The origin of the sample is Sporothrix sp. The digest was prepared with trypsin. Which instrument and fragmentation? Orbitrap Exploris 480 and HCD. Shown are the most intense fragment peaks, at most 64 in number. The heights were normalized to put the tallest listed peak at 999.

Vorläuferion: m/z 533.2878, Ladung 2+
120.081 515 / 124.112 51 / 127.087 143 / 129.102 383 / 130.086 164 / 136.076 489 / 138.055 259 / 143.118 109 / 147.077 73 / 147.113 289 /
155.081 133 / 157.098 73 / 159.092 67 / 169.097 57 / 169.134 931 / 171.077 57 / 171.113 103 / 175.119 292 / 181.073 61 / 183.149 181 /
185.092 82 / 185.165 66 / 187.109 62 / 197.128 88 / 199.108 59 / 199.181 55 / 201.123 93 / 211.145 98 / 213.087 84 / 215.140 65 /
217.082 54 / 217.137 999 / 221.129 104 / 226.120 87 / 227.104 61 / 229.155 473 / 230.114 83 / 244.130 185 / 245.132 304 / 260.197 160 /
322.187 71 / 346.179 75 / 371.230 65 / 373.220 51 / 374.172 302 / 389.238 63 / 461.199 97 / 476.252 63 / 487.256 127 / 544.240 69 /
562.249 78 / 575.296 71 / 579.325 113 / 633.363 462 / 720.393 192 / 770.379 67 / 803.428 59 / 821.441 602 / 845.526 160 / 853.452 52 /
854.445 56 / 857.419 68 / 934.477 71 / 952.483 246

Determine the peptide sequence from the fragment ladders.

Precursor record: m/z 533.2878 | charge 2+ | neutral mass 1064.561 Da.

The y series goes from the C-terminus, and its starting value is water plus a proton (19.018):
y1 147.113: +128.095 = K
y2 260.197: +113.084 = L/I
y3 389.238: +129.041 = E
y5 633.363: +244.125 = a gap consistent with F + P, or L/I + M
y6 720.393: +87.030 = S
y7 821.441: +101.048 = T
y8 952.483: +131.042 = M
From the last y ion up to MH+: 113.09 = L/I

Start at 1.007 (a proton) and follow the b series from the N-terminus:
b2 245.132: +244.125 = a gap consistent with F + P, or L/I + M
b3 346.179: +101.047 = T

Putting the steps together: LMTS<244.125>ELK. This is not a full sequence. Read L as L or I.

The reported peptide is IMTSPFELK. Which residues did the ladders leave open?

The gap of 244.125 is PF, calculated 244.121.
Its calculated mass is 1064.558 Da, and the precursor gives 1064.561.

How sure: very high
Interpreted peaks: 217.14 [a2]; 821.44 [y7]; 120.08 [imm F]; 633.36 [y5]; 129.10 [y1-H2O]; 245.13 [b2]; 374.17 [int(PFE)]; 147.11 [y1]; 952.48 [y8]; 720.39 [y6]; 130.09 [y1-NH3]; 260.20 [y2]; 487.26 [int(PFEL)]; 346.18 [b3]; 934.48 [y8-H2O]; 371.23 [y3-H2O]; 389.24 [y3]; 803.43 [y7-H2O]